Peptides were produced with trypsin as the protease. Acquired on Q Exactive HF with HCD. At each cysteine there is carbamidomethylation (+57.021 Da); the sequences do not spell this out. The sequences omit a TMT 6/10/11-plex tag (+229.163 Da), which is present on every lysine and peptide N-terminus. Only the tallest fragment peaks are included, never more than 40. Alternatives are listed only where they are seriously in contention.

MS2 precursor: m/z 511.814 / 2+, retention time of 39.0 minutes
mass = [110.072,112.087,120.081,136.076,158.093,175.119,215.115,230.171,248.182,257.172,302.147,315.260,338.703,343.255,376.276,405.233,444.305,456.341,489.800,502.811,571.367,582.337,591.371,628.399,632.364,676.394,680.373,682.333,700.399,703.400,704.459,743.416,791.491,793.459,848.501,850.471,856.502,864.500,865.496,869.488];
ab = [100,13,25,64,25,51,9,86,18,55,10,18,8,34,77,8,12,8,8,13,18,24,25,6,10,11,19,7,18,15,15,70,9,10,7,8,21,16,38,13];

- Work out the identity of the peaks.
  230.171,intact tag
175.119,y1
343.255,b1
158.093,y1-NH3
120.081,imm(F)
591.371,b3
680.373,y6
315.260,a1
704.459,b4
502.811,parent-H2O++
112.087,imm(R-NH3)
444.305,b2
302.147,y3-NH3
791.491,b5
215.115,y2-NH3
848.501,b6

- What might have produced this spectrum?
  LTFISGR
Confidence: 99%

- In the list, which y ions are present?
  y1 and y6.

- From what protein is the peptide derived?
  Signal peptidase complex subunit 2 (Spcs2, D3ZD11), residues 174 to 180.